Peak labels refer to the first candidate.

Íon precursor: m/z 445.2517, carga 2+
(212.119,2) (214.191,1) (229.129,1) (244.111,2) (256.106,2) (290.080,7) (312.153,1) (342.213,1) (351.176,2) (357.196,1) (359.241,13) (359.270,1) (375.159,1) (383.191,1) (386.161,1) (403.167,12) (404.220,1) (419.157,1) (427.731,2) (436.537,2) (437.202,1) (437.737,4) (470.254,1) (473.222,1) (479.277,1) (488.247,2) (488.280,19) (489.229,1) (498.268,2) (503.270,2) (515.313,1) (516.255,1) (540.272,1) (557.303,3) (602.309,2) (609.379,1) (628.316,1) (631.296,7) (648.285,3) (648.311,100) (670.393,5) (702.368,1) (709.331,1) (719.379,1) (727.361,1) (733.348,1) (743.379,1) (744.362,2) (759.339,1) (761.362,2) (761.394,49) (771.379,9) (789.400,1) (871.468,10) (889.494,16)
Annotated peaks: y5 at 648.311, y6 at 761.394, y4 at 488.280, p at 889.494, y3 at 359.241, int IC[+57.0215]E at 403.167, y5-NH3 at 631.296, int C[+57.0215]E at 290.080, y6-NH3 at 744.362, y6-H2O at 743.379, y2-NH3 at 229.129, y3-NH3 at 342.213, a2 at 214.191
Top hit: KIC[+57.0215]EIAR
Chance of being right: 99%
Other contenders: none
PTMs: carbamidomethylation on C3
Calculated monoisotopic mass: 888.4851 Da
Precursor mass error: +4.2 ppm
Intensity explained: 73%
Backbone bonds with an ion: 4 of 6
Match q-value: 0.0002
From protein: Aldehyde dehydrogenase (CCNA_03695, A0A0H3CCV8)
Taxon: Caulobacter vibrioides
Observed mass: 888.489 Da

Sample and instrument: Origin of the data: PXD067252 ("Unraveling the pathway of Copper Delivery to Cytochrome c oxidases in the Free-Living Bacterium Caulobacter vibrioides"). Organism(s): Caulobacter vibrioides NA1000. The sample: strain: NA1000; material: whole cells. Protein cleavage by trypsin. For these measurements the instrument was timsTOF Pro.